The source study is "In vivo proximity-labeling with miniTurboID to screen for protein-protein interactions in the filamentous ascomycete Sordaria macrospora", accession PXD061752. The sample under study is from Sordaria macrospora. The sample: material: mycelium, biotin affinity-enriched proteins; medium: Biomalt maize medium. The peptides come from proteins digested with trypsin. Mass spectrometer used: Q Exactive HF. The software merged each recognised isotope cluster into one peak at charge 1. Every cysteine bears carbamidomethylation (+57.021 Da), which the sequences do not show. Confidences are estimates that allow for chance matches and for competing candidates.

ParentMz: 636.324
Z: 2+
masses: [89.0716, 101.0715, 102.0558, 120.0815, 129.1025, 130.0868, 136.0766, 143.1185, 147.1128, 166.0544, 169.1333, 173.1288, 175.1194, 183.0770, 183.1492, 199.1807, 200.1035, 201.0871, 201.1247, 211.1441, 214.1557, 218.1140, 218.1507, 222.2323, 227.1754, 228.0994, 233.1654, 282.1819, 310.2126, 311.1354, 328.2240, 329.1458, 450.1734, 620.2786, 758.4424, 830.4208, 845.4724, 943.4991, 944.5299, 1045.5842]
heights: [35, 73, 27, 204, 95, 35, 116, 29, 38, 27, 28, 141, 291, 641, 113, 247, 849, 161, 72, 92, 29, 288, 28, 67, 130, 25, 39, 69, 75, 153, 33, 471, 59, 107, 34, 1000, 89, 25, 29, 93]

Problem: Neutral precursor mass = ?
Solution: 1270.633 Da, found by subtracting 1.00728 from the m/z and multiplying the difference by 2.

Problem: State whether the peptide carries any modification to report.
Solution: Yes. Present: acetylation on the N-terminus.

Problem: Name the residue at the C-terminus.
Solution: Arginine (R).

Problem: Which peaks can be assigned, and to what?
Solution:
830.4208 → y7
200.1035 → internal-AQ
183.0770 → b2-H2O
329.1458 → b3
175.1194 → y1
201.0871 → b2
311.1354 → b3-H2O
183.1492 → internal-IP-CO
620.2786 → y5
211.1441 → internal-IP
101.0715 → imm Q
282.1819 → internal-PIA
450.1734 → y3
102.0558 → a1
943.4991 → y8

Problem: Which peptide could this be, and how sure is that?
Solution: (+42.01)-SAQIPIAVCDR
Probability correct: 99%